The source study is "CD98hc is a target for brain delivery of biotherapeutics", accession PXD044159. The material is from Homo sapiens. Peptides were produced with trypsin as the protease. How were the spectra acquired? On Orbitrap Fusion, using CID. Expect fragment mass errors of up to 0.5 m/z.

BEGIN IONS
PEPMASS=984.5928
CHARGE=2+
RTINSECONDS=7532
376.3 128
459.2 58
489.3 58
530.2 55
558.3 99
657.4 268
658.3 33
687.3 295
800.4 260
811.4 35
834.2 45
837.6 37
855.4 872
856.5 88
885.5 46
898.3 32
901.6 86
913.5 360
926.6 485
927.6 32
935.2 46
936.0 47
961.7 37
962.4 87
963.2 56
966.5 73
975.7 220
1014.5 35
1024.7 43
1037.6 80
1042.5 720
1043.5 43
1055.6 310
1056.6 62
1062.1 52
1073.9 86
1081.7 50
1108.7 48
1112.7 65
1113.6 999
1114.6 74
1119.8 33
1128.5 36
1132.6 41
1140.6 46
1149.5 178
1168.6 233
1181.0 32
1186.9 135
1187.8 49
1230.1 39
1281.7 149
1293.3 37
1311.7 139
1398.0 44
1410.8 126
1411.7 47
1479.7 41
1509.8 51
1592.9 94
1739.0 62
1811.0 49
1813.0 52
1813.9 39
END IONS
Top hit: (+229.16)-TQVELLEAPTPALK(+229.16)
P(correct): 99%
Mods: a TMT 6/10/11-plex tag on the N-terminus and a TMT 6/10/11-plex tag on K14; Molecular formula: C84[13C]8H156N18[15N]2O26; Theoretical neutral mass: 1967.1709 Da; Error: +0.1 ppm; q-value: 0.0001; Taxon: Homo sapiens; Observed mass: 1967.171 Da; Order taken from the database: T1-Q2, P9-T10, P11-A12
Peak assignments: {"376.3": "y1+", "489.3": "y2+", "657.4": "y4+", "855.4": "y6+", "926.6": "y7+", "1055.6": "y8+", "1168.6": "y9+", "1281.7": "y10+", "1410.8": "y11+", "1509.8": "y12+", "459.2": "b2+", "558.3": "b3+", "687.3": "b4+", "800.4": "b5+", "913.5": "b6+", "1042.5": "b7+", "1113.6": "b8+", "1311.7": "b10+", "1479.7": "b12+", "1592.9": "b13+", "837.6": "y6-H2O+", "1037.6": "y8-H2O+", "530.2": "a3+", "885.5": "a6+", "1014.5": "a7+", "975.7": "parent-H2O++", "658.3": "y4+ isotope", "856.5": "y6+ isotope", "927.6": "y7+ isotope", "1043.5": "b7+ isotope", "1056.6": "y8+ isotope", "1114.6": "b8+ isotope", "1411.7": "y11+ isotope"}